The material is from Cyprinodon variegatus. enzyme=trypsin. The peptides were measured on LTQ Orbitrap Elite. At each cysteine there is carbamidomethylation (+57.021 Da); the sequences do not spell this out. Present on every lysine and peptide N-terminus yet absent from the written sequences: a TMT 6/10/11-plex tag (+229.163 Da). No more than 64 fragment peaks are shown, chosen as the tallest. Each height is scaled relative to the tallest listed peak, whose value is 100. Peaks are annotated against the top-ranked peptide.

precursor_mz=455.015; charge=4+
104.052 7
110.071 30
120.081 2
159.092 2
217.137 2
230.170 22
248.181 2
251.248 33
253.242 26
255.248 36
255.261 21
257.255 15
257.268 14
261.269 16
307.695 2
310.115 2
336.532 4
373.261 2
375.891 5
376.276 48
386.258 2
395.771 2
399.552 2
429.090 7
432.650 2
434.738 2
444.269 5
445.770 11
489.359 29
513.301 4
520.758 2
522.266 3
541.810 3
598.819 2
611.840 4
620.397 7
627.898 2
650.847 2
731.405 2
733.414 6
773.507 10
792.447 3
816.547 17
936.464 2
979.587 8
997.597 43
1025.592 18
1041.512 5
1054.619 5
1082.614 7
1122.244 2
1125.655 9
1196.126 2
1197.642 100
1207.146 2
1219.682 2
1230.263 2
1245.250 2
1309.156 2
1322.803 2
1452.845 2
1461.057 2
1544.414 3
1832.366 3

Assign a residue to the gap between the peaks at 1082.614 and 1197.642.
Gap 115.028: aspartate (D), residue mass 115.027.

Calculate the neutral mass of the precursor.
Take the m/z, subtract 1.00728, multiply what remains by 4, and you get 1816.031 Da.

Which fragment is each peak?
y1 (376.276), y2 (489.359), y3 (620.397), y5 (792.447), b2 (773.507), b4 (1025.592), b4²⁺ (513.301), b5 (1082.614), b5²⁺ (541.810), b6 (1197.642), a4 (997.597), a5 (1054.619), DHG internal (310.115), M immonium (104.052), H immonium (110.071), W immonium (159.092), intact tag (230.170)

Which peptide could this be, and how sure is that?
WKDHGDMLK (99%)

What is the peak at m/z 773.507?
m/z 773.507 is labelled b2, which refers to the first 2 residues (WK), charge 1+.

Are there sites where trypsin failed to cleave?
1 left uncut: after K2.

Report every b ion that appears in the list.
b2, b4, b5 and b6.

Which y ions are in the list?
y1, y2, y3 and y5.